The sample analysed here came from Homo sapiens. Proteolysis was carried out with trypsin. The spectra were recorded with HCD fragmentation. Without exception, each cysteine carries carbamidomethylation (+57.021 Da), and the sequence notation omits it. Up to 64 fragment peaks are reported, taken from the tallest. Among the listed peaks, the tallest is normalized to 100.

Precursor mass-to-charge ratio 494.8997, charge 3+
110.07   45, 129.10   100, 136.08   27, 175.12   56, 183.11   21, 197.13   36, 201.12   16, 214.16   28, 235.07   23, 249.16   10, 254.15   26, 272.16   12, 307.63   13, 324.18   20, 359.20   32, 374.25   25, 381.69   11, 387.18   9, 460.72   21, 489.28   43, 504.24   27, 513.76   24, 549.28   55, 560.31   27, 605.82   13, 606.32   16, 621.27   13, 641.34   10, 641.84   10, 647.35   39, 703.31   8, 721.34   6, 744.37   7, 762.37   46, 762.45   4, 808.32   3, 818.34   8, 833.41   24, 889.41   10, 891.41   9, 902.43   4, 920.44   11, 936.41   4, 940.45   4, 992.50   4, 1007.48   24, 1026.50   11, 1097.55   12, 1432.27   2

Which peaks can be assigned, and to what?
175.12 [y1], 183.11 [LS-H2O internal], 201.12 [LS internal], 214.16 [a2], 235.07 [SM(ox) internal], 324.18 [y6++], 374.25 [y3], 381.69 [y7++], 460.72 [y9++], 489.28 [y4], 504.24 [y10++], 560.31 [y5], 621.27 [y12++], 647.35 [y6], 703.31 [b7-H2O], 744.37 [y7-H2O], 762.37 [y7], 818.34 [b8-H2O], 833.41 [y8], 902.43 [y9-H2O], 920.44 [y9], 1007.48 [y10]

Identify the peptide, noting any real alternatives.
QLSM(ox)SSADSADAKR (confident)